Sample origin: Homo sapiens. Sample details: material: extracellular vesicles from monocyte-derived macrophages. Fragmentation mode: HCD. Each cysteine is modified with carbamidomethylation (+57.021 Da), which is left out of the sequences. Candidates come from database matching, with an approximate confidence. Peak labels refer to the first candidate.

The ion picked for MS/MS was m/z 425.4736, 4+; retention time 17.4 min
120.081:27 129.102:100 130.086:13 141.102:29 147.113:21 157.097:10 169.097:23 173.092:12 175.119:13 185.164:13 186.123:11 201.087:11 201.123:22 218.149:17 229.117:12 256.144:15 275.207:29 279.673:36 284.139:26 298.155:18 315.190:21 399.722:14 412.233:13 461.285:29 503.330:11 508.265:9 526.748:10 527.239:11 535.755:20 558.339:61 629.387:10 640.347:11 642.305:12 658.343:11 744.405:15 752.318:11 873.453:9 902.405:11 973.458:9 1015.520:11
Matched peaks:
129.102: y1-H2O
130.086: y1-NH3
141.102: a2
147.113: y1
169.097: b2
173.092: internal-AT
201.087: internal-AE
201.123: internal-DL-CO
229.117: internal-DL
256.144: internal-PW-CO
275.207: y2
279.673: y4^2
284.139: internal-PW
315.190: y5^2
412.233: internal-PWK
461.285: y3
526.748: b10-H2O^2
527.239: b10-NH3^2
535.755: b10^2
558.339: y4
629.387: y5
642.305: b6
744.405: y6
873.453: y7
Best candidate: PATEKDLAEDAPWKK (confidence 99%)
Modified residues: none; Theoretical neutral mass: 1697.8625 Da; Error: +1.7 ppm; Share of listed intensity explained: 73%; Bond coverage: 9 of 14; From protein: Filamin-A (FLNA, P21333); Taxon: Homo sapiens; Neutral mass: 1697.865 Da